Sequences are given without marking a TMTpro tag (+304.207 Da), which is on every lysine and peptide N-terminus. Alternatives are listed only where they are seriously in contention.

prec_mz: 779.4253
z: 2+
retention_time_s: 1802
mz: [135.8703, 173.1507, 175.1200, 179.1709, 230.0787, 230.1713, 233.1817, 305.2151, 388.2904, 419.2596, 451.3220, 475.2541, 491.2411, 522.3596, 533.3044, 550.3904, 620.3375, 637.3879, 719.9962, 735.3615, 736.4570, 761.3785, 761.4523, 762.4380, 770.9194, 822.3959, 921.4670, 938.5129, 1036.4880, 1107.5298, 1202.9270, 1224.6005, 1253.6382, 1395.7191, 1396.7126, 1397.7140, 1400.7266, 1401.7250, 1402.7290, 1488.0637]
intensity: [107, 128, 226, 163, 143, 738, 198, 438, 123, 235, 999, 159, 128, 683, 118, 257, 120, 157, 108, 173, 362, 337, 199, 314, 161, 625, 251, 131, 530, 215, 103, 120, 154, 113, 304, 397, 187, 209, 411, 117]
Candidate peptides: {"NNSSDVDAK": 0.99}
Calculated mass: 1556.8291 Da | Bonds covered: 7 of 8 | Protein match: CBP80/20-dependent translation initiation factor (Ctif, Q6PEE2) | Taxon: Mus musculus | Order not fixed by the main ion series: S4-D5
Annotation: whole tag = 305.2151 | b1+ = 419.2596 | y1+ = 451.3220 | y2+ = 522.3596 | b2+ = 533.3044 | b3+ = 620.3375 | y3+ = 637.3879 | y4+ = 736.4570 | prec-NH3++ = 770.9194 | b5+ = 822.3959 | b6+ = 921.4670 | y6+ = 938.5129 | b7+ = 1036.4880 | b8+ = 1107.5298

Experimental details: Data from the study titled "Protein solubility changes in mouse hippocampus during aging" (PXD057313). In terms of species, the sample is from Mus musculus. Sample conditions: run type: fraction series; material: hippocampus; fraction: 27. Peptides were produced with trypsin as the protease. Acquisition: HCD on Orbitrap Exploris 480.